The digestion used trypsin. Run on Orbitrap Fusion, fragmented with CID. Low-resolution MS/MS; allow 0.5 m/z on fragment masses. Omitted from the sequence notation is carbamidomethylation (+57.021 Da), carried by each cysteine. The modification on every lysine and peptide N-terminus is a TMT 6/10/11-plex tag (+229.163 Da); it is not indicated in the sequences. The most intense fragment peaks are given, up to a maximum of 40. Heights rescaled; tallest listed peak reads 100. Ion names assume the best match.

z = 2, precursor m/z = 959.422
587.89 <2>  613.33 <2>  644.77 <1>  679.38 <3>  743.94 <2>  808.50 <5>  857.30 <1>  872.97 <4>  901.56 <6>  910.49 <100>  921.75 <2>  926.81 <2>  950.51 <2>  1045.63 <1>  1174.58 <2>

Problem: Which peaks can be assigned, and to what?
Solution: 1174.58 is b6, 679.38 is b9-H3PO4^2, 808.50 is b11-H3PO4^2, 910.49 is p-H3PO4^2

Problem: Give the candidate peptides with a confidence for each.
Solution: EKAEEEGGS[+79.9663]EEEG - very strong, 99%